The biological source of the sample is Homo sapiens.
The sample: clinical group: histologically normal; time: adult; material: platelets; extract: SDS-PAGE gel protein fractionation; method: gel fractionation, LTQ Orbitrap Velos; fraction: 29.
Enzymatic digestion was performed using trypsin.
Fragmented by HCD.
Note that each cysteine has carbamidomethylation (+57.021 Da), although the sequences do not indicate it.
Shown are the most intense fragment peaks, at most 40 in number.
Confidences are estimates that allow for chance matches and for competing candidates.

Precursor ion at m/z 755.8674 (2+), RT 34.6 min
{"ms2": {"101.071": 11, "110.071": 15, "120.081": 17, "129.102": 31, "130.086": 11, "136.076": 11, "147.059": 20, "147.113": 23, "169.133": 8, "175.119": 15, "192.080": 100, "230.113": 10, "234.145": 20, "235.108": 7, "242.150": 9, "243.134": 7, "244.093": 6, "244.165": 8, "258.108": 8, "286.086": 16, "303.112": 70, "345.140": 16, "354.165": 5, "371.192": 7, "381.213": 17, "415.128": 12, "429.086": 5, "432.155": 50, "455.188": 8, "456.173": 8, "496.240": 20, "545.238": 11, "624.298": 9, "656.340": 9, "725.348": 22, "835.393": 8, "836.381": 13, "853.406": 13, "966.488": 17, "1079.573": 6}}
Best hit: [Carbamyl]-MQELLQTQDFSK
Confidence in the match: 99%
Also possible: nothing close
Chemical formula: C64H103N17O23S | Calculated mass: 1509.7133 Da | Explained intensity: 72% | Cleavages seen: 10 of 11 | Organism: Homo sapiens | Measured neutral mass: 1509.720 Da | Order taken from the database: M1-Q2
Fragment assignments:
| m/z | ion |
|---|---|
| 147.113 | y1 |
| 234.145 | y2 |
| 381.213 | y3 |
| 496.240 | y4 |
| 624.298 | y5 |
| 725.348 | y6 |
| 853.406 | y7 |
| 966.488 | y8 |
| 1079.573 | y9 |
| 303.112 | b2 |
| 432.155 | b3 |
| 545.238 | b4 |
| 129.102 | y1-H2O |
| 130.086 | y1-NH3 |
| 835.393 | y7-H2O |
| 836.381 | y7-NH3 |
| 286.086 | b2-NH3 |
| 415.128 | b3-NH3 |
| 147.059 | a1 |
| 230.113 | internal QT |
| 235.108 | internal FS |
| 242.150 | internal LQ |
| 243.134 | internal EL |
| 244.093 | internal QD |
| 258.108 | internal QE |
| 345.140 | internal TQD |
| 371.192 | internal QEL |
| 101.071 | imm. Q |
| 120.081 | imm. F |